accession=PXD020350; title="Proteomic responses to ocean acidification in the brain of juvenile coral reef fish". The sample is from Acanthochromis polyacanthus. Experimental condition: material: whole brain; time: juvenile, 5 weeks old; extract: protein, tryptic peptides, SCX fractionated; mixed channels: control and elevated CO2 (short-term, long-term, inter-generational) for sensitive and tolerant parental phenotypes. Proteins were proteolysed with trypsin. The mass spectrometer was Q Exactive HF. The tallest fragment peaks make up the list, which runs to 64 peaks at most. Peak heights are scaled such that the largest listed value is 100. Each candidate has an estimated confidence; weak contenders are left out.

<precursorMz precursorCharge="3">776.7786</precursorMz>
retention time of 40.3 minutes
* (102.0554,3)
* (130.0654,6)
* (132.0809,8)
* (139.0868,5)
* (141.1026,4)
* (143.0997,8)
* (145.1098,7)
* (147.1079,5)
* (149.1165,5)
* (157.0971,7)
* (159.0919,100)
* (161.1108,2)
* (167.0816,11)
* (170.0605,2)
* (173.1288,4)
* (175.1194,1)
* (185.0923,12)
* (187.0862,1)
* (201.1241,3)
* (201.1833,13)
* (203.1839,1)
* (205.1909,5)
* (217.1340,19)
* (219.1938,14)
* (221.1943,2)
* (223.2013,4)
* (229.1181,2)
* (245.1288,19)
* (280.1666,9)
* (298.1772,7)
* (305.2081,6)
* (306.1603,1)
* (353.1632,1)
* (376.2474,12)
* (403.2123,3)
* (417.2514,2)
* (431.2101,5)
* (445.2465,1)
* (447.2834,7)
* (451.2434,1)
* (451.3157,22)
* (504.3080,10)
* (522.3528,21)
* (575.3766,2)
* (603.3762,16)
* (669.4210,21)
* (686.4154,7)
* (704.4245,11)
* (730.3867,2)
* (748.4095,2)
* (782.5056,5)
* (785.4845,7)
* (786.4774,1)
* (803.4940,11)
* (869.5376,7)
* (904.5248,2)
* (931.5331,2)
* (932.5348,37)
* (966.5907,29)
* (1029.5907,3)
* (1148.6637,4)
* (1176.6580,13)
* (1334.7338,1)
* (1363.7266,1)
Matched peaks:
159.09  imm(W)
932.53  b7
966.59  y6
451.32  y1
522.35  y2
669.42  y3
217.13  int. PF-CO
245.13  int. PF
603.38  b4
1176.66  b9
185.09  int. PS
376.25  b1
803.49  b6
704.42  b5
167.08  int. PS-H2O
504.31  b3
280.17  int. PSL-H2O
447.28  b2
869.54  y5
686.42  b5-H2O
298.18  int. PSL
157.10  int. GV
785.48  b6-H2O
431.21  int. PFW
782.51  y4
1148.66  a9
173.13  int. VT-CO
102.06  imm(E)
201.12  int. VT
1029.59  b8
229.12  int. VE
575.38  a4
445.25  int. PSLF
Sequence: [+304.2054]-AAGVTVEPFWPSLFAK[+304.2054]
Conf.: 99%
Chemical formula: C98[13C]14H170N24[15N]2O27 | Calculated mass: 2327.3139 Da | Mass error: +0.0 ppm | Matched intensity: 79% | Cleavages seen: 15 of 15 | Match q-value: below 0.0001 | Protein match: Large ribosomal subunit protein P1 (A0A3Q1F923) | Protein positions: 34-49 | Precursor neutral mass: 2327.314 Da | Residues the ladder does not order: none